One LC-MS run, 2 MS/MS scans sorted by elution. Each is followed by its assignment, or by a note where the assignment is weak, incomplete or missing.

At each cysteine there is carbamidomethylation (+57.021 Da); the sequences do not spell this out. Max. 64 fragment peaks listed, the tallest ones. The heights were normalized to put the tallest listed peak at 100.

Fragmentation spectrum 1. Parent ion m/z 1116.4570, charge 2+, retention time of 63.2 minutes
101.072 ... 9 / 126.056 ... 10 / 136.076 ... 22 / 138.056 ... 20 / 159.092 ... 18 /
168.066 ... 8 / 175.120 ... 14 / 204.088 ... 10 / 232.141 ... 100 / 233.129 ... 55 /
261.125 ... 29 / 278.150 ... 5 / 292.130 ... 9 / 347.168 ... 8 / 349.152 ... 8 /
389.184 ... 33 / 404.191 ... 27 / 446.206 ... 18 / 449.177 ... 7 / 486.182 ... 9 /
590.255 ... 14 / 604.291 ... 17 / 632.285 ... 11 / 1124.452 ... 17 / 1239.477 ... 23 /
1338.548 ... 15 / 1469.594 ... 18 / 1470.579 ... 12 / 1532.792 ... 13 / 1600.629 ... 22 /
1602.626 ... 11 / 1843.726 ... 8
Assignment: no peptide assigned

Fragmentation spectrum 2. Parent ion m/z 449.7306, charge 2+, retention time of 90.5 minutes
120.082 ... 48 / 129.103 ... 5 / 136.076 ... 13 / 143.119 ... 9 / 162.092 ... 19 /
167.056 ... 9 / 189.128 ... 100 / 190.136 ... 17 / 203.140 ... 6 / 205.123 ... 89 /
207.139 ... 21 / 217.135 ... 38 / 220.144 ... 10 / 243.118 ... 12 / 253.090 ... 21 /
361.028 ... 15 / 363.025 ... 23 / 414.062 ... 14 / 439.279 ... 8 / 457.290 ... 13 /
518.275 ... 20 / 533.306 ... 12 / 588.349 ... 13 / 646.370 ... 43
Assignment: unidentified

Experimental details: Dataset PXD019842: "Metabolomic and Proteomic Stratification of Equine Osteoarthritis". The sample comes from Equus caballus. Synovial fluid treated with hyaluronidase and filtered; native or ProteoMiner-depleted; trypsin (plus Lys-C for depleted) digestion; nanoLC Q Exactive, 60, 90 or 120 min gradients. Proteins were cut into peptides with trypsin. The instrument used was Q Exactive.